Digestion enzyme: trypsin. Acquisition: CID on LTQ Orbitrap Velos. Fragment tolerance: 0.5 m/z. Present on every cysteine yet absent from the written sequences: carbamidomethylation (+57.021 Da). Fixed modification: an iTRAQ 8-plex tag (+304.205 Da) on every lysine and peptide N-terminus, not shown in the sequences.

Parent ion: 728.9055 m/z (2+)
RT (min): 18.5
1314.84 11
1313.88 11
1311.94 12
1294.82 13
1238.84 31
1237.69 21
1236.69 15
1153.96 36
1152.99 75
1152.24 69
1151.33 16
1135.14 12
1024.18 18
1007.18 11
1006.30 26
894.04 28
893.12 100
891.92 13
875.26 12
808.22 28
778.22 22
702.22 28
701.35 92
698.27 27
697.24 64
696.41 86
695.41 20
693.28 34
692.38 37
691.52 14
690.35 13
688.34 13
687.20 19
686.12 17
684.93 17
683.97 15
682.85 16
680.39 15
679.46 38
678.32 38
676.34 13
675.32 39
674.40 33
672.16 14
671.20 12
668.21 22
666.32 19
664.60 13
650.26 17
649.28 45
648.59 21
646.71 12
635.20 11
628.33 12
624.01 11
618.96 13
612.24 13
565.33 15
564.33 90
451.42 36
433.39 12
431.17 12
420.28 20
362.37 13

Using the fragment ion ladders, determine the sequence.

Since the precursor at m/z 728.9055 has charge 2+, its neutral mass is 1455.796 Da.

From the C-terminus, the y series, with water plus one proton (19.018) as its origin:
y1 451.42: +432.40 = K(+304.21)
y2 564.33: +112.91 = L/I
y4 808.22: +243.89 = a mass that would fit D + E, or F + P, or L/I + M, or M(+15.99) + P
MH+ - last y ion: 648.58 = an open gap

In the b series, reading runs from the N-terminus and begins at a proton (1.007):
b1 362.37: +361.36 = G with the terminal +304.21
b(n) 649.28: +286.91 = a mass that would fit M + R, or T + W
b(n) 778.22: +128.94 = E
b(n) 893.12: +114.90 = D
b(n) 1006.30: +113.18 = L/I
Subtracting water and the last b ion from MH+: 432.49 = K(+304.21)

The steps fix G(286.91 Da)EDLK, where a mass stands for residues that they leave open. L is written for L/I.

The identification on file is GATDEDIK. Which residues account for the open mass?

The gap of 286.91 is ATD, calculated 287.112.
Its calculated mass is 1455.803 Da, and the precursor gives 1455.796.

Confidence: 0.99
Interpreted peaks: b1 (362.37) | b2 or y1-H2O (433.39) | y1 (451.42) | y2 (564.33) | y2 13C (565.33) | b4 (649.28) | b4 13C (650.26) | b5 (778.22) | y4 (808.22) | b6-H2O (875.26) | b6 (893.12) | b6 13C (894.04) | b7 (1006.30) | b7 13C (1007.18)